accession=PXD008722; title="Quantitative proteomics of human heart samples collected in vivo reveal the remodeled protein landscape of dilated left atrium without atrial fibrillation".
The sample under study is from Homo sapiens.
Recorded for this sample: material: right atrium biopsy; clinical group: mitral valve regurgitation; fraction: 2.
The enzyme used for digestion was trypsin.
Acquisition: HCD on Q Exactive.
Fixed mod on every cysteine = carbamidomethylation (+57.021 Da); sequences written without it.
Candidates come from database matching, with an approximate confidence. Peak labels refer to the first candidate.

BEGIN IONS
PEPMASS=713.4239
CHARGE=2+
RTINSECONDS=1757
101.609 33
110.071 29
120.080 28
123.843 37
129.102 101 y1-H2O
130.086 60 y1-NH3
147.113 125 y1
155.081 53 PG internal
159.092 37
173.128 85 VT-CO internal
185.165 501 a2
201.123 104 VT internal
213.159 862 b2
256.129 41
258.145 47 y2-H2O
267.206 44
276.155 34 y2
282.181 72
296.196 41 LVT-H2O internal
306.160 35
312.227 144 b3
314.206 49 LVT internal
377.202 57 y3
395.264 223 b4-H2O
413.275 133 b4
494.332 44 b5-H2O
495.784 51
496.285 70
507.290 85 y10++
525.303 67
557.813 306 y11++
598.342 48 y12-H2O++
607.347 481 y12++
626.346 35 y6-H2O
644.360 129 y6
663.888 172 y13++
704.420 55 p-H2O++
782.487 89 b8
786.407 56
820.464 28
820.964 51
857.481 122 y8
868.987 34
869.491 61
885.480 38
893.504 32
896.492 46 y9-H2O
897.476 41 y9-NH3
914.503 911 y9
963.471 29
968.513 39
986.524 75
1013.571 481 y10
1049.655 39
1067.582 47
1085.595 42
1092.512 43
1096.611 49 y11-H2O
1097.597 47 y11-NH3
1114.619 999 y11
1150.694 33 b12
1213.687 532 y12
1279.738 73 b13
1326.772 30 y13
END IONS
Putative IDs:
- VLVTVGGRPGLTEK: high
Modified residues: none | Molecular formula: C63H112N18O19 | Precursor error: -1.3 ppm | Backbone bonds with an ion: 10 of 13 | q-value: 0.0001 | Measured neutral mass: 1424.833 Da | Residues whose order the peaks leave open: G7-R8, P9-L11